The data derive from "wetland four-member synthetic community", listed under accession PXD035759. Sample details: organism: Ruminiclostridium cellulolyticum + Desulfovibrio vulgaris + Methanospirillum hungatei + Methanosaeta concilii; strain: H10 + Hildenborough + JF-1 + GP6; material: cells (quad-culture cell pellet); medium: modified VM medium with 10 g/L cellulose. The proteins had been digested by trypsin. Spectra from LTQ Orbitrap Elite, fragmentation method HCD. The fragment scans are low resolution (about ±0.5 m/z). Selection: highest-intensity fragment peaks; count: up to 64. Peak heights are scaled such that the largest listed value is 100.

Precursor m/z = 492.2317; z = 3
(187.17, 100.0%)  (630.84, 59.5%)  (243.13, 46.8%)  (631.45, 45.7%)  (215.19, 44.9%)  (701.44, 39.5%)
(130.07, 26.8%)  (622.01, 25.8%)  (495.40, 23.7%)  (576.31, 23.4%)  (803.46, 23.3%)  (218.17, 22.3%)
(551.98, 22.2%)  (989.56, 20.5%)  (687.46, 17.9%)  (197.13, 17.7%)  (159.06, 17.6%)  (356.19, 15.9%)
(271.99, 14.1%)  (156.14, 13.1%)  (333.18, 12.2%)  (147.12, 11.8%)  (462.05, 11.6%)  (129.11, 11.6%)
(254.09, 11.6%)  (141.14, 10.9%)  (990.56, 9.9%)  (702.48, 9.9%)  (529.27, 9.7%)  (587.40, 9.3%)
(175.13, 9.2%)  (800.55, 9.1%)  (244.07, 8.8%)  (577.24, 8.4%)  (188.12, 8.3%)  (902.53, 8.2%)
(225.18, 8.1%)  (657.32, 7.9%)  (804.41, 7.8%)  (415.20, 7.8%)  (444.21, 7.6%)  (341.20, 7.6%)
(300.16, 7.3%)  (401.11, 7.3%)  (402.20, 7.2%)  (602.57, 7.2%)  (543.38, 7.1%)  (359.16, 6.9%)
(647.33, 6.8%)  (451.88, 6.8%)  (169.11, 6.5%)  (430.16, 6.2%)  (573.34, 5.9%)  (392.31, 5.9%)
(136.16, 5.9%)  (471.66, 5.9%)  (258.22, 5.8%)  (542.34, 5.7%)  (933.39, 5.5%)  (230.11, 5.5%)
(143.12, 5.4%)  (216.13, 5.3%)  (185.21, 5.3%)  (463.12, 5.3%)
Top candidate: LELWDNQNEDAK
Assignment confidence: 0.99
Molecular formula: C63H95N17O24
Precursor mass error: -0.2 ppm
Cleavages seen: 8 of 11
Neutral mass: 1473.673 Da
Labelled peaks:
129.11 y1-H2O
130.07 y1-NH3
147.12 y1
159.06 immonium W
215.19 a2
218.17 y2
225.18 b2-H2O
243.13 b2
333.18 y3
356.19 b3
444.21 y4-H2O
542.34 b4
576.31 y5
577.24 y5 isotope
657.32 b5
933.39 y8